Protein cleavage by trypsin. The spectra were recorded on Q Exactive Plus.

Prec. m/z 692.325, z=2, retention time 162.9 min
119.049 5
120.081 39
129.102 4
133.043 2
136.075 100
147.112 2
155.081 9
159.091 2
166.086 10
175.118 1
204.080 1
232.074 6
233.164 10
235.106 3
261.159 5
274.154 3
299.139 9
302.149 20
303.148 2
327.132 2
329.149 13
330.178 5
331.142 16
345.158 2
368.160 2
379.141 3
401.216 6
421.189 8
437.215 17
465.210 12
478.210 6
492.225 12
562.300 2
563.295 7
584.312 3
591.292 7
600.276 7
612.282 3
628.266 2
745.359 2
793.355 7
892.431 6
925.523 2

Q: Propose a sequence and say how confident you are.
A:
1. FIC[Carbamidomethyl]AVPGFYYF (prob. 0.99)

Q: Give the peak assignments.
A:
- 166.09: y1
- 329.15: y2
- 793.36: y6
- 261.16: b2
- 421.19: b3
- 492.23: b4
- 591.29: b5
- 745.36: b7
- 892.43: b8
- 233.16: a2
- 563.30: a5
- 155.08: internal PG
- 204.08: internal C[Carbamidomethyl]A-28
- 232.07: internal C[Carbamidomethyl]A
- 299.14: internal YY-28
- 302.15: internal PGF
- 327.13: internal YY
- 331.14: internal C[Carbamidomethyl]AV
- 345.16: internal IC[Carbamidomethyl]A
- 368.16: internal GFY
- 401.22: internal VPGF
- 465.21: internal PGFY
- 120.08: imm. F
- 133.04: imm. C(cam)
- 136.08: imm. Y

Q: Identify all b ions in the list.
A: b2, b3, b4, b5, b7 and b8.